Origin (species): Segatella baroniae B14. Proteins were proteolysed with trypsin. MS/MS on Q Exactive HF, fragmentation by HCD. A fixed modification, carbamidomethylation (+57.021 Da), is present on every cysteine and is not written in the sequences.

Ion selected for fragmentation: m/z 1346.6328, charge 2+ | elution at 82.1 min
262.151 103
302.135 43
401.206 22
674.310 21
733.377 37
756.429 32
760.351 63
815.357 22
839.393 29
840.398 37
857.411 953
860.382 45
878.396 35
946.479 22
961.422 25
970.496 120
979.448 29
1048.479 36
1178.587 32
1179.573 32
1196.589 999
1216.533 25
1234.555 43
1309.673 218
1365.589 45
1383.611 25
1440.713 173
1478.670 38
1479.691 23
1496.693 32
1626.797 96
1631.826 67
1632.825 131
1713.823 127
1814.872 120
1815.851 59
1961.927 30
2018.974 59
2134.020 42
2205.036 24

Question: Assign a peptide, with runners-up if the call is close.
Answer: TAEVSADGFTSWMLPELPPNATDSR
ID confidence: near certain, 99%
Alternative assignments: none

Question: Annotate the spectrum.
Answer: 262.151: y2, 302.135: b3, 401.206: b4, 674.310: b7, 760.351: y7, 839.393: y8-H2O, 840.398: y8-NH3, 857.411: y8, 860.382: b9-H2O, 878.396: b9, 961.422: b10-H2O, 970.496: y9, 979.448: b10, 1048.479: b11-H2O, 1178.587: y11-H2O, 1179.573: y11-NH3, 1196.589: y11, 1234.555: b12-H2O, 1309.673: y12, 1365.589: b13-H2O, 1383.611: b13, 1440.713: y13, 1478.670: b14-H2O, 1496.693: b14, 1626.797: y14, 1713.823: y15, 1814.872: y16, 1961.927: y17, 2018.974: y18, 2134.020: y19, 2205.036: y20

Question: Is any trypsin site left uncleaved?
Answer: Missed cleavages: none.